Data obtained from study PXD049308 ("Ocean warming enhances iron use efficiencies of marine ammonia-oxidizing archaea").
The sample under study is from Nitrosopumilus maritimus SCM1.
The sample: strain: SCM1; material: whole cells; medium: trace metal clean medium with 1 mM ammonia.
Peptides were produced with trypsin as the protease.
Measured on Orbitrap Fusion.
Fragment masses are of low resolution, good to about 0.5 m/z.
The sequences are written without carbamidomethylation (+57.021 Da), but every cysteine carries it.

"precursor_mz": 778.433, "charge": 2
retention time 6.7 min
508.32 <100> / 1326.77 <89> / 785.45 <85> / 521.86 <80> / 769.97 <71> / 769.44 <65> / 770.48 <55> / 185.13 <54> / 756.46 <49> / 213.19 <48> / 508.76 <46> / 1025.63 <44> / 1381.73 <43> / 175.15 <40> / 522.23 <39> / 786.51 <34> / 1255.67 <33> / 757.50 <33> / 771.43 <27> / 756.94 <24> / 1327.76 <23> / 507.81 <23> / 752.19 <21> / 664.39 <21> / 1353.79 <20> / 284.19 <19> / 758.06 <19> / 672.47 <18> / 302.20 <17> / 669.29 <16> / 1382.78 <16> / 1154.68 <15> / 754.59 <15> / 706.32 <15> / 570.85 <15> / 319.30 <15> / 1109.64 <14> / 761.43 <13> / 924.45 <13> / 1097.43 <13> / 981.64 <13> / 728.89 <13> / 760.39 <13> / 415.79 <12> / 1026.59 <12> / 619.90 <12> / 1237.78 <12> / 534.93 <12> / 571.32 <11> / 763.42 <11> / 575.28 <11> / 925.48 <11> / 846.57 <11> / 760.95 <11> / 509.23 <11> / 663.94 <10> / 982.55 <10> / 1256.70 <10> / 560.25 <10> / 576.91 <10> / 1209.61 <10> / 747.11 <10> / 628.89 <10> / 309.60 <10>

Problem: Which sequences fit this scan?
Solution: VIATETRPIQQGSR
Confidence in the match: high, 99%

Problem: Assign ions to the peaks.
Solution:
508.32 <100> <n/a> / 1326.77 <89> <n/a> / 785.45 <85> <y7> / 521.86 <80> <y9++> / 769.97 <71> <n/a> / 769.44 <65> <precursor-H2O++> / 770.48 <55> <n/a> / 185.13 <54> <a2> / 756.46 <49> <n/a> / 213.19 <48> <b2> / 508.76 <46> <n/a> / 1025.63 <44> <n/a> / 1381.73 <43> <b13> / 175.15 <40> <y1> / 522.23 <39> <n/a> / 786.51 <34> <y7 isotope> / 1255.67 <33> <y11-NH3> / 757.50 <33> <n/a> / 771.43 <27> <n/a> / 756.94 <24> <n/a> / 1327.76 <23> <n/a> / 507.81 <23> <n/a> / 752.19 <21> <n/a> / 664.39 <21> <n/a> / 1353.79 <20> <a13> / 284.19 <19> <b3> / 758.06 <19> <n/a> / 672.47 <18> <y12++> / 302.20 <17> <y3-NH3> / 669.29 <16> <n/a> / 1382.78 <16> <b13 isotope> / 1154.68 <15> <n/a> / 754.59 <15> <n/a> / 706.32 <15> <n/a> / 570.85 <15> <n/a> / 319.30 <15> <y3> / 1109.64 <14> <b10> / 761.43 <13> <n/a> / 924.45 <13> <n/a> / 1097.43 <13> <n/a> / 981.64 <13> <b9> / 728.89 <13> <y13++> / 760.39 <13> <n/a> / 415.79 <12> <n/a> / 1026.59 <12> <n/a> / 619.90 <12> <n/a> / 1237.78 <12> <b11> / 534.93 <12> <n/a> / 571.32 <11> <n/a> / 763.42 <11> <n/a> / 575.28 <11> <y5> / 925.48 <11> <n/a> / 846.57 <11> <n/a> / 760.95 <11> <n/a> / 509.23 <11> <n/a> / 663.94 <10> <n/a> / 982.55 <10> <n/a> / 1256.70 <10> <y11-NH3 isotope> / 560.25 <10> <n/a> / 576.91 <10> <n/a> / 1209.61 <10> <n/a> / 747.11 <10> <n/a> / 628.89 <10> <n/a> / 309.60 <10> <n/a>